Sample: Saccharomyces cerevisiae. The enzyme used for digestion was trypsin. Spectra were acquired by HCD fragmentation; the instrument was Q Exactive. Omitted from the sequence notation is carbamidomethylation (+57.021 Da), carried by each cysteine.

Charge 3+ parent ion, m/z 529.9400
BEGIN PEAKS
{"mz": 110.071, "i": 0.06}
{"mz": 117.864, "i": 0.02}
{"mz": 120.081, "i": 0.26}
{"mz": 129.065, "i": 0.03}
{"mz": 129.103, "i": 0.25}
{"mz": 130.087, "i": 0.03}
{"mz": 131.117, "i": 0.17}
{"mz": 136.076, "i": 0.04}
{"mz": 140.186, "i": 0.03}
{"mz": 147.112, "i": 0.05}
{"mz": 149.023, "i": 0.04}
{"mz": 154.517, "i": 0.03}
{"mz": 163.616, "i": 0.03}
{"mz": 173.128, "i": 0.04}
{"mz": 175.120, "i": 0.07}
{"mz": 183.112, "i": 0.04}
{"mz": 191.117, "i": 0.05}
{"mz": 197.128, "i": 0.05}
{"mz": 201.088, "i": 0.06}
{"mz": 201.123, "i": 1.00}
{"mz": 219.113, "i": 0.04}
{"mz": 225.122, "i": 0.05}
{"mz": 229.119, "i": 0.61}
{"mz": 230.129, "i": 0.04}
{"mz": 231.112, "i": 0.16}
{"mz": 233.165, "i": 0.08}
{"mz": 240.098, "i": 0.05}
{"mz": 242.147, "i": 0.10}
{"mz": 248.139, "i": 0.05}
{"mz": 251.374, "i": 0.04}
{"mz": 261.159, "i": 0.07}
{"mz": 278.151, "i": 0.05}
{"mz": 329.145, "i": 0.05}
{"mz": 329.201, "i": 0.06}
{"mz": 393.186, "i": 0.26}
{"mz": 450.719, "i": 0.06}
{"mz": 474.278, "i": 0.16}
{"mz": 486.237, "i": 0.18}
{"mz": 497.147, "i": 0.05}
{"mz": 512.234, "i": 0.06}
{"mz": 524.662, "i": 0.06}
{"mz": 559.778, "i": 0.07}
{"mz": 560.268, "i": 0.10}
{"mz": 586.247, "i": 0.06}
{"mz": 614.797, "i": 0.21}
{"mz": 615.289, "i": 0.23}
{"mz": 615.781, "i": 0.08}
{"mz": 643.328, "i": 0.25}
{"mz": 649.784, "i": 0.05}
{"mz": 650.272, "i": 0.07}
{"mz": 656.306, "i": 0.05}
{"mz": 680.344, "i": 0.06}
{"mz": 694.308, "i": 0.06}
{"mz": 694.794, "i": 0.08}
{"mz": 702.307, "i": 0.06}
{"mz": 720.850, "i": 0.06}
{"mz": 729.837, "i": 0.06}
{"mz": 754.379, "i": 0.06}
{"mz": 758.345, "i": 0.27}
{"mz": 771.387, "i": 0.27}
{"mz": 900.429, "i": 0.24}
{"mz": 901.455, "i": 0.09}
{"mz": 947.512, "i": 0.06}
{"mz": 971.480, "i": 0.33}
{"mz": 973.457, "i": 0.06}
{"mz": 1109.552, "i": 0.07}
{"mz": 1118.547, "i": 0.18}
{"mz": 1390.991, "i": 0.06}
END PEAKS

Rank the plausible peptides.
1. DLLQFAEQIHSMR - 0.90

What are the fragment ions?
110.071  imm H
120.081  imm F
175.120  y1
191.117  internal FA-CO
201.088  internal AE
201.123  a2
219.113  internal FA
229.119  b2
242.147  internal LQ
329.145  internal AEQ
393.186  y3
450.719  y7^2+
486.237  y8^2+
512.234  y4-H2O
559.778  y9^2+
614.797  y10-H2O^2+
615.289  y10-NH3^2+
643.328  y5
680.344  y11^2+
754.379  y6-NH3
771.387  y6
900.429  y7
971.480  y8
1118.547  y9

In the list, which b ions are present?
b2.

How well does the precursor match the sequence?
Using the theoretical m/z of 529.9364, one obtains an error of +6.7 ppm.

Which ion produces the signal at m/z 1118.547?
Assignment for m/z 1118.547: y9, i.e. the last 9 residues (FAEQIHSMR), charge 1+.